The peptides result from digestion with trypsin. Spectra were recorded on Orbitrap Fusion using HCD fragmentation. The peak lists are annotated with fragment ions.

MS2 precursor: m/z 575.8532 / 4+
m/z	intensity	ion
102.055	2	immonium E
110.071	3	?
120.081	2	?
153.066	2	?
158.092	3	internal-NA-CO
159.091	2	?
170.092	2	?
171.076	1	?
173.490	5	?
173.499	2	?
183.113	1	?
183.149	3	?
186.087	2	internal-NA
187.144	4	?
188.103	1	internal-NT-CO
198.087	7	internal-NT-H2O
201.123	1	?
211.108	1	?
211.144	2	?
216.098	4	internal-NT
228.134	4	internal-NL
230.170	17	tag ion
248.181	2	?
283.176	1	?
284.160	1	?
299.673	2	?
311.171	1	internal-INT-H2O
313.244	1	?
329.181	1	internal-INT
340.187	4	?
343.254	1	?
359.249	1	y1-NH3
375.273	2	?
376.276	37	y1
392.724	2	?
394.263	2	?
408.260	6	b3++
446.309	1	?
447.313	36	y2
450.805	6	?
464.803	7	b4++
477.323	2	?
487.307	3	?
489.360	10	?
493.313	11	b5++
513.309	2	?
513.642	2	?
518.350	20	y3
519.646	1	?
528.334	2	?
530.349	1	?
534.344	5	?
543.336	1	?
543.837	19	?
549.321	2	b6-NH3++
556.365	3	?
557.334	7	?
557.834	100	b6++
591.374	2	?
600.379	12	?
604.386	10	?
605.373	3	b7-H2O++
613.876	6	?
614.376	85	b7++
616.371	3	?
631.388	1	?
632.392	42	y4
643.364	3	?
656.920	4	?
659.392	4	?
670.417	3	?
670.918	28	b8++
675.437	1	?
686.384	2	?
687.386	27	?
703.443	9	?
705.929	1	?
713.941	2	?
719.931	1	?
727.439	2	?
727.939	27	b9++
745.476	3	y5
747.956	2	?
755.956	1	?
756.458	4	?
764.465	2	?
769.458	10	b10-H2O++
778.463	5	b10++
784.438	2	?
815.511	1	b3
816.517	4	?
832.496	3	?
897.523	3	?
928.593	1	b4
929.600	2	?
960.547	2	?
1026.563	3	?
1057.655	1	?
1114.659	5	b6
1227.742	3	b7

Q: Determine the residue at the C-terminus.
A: Lysine, i.e. K.

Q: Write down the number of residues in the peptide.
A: 15 amino acid residues.

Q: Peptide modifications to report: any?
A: Yes, it is modified: a TMT 6/10/11-plex tag on the N-terminus, a TMT 6/10/11-plex tag on K1 and a TMT 6/10/11-plex tag on K15.

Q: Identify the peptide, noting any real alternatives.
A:
1) (+229.16)-K(+229.16)NNLGELINTLNAAK(+229.16): very high, 99%